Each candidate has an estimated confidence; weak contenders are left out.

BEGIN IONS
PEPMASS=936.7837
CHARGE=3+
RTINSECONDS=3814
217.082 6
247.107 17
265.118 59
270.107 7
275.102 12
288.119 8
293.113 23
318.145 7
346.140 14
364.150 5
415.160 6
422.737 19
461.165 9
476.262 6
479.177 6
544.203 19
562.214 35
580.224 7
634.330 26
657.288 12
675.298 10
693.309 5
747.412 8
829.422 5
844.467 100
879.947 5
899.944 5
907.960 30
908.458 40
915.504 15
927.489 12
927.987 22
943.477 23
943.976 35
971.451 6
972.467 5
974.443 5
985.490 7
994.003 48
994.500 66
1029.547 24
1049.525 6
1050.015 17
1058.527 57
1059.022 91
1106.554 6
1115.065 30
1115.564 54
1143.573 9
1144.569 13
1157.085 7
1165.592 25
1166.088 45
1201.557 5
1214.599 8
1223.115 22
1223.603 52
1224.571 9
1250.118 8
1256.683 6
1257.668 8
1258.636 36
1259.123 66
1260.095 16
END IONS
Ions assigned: 476.262 -> y4; 634.330 -> y6; 747.412 -> y7; 844.467 -> y8; 422.737 -> y8(2+); 915.504 -> y9; 1029.547 -> y10; 1256.683 -> y12; 907.960 -> y17(2+); 943.477 -> y18(2+); 994.003 -> y19(2+); 1058.527 -> y20(2+); 1115.065 -> y21(2+); 1165.592 -> y22(2+); 293.113 -> b2; 364.150 -> b3; 479.177 -> b4; 580.224 -> b5; 693.309 -> b6; 985.490 -> y19-17(2+); 1049.525 -> y20-18(2+); 1050.015 -> y20-17(2+); 1106.554 -> y21-17(2+); 1157.085 -> y22-17(2+); 1214.599 -> y23-17(2+); 1250.118 -> y24-17(2+); 275.102 -> b2-18; 346.140 -> b3-18; 461.165 -> b4-18; 562.214 -> b5-18; 675.298 -> b6-18; 265.118 -> a2; 217.082 -> DT internal; 270.107 -> ADT-18 internal; 288.119 -> ADT internal; 908.458 -> y17(2+) 13C; 943.976 -> y18(2+) 13C; 994.500 -> y19(2+) 13C; 1059.022 -> y20(2+) 13C; 1115.564 -> y21(2+) 13C; 1166.088 -> y22(2+) 13C
Top hit: EYADTLETAGTREDLNNAPIGTGPFR (confidence 99%)
Modified residues: none | Matched intensity: 74% | Bond coverage: 15 of 25 | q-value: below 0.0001 | Protein match: Extracellular solute-binding protein, family 5 (Pden_1671, A1B2M4) | Residues: 190-215 | Protein's organism: Paracoccus denitrificans | Order taken from the database: E1-Y2, G10-D14, L15-N16, G21-T22, G23-R26

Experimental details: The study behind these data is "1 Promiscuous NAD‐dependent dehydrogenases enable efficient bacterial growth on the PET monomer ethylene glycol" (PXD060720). Origin (species): Paracoccus denitrificans SD1. Conditions of this sample: material: cells. The digestion used trypsin. Instrument used: Orbitrap Exploris 480. Fragmentation used: HCD.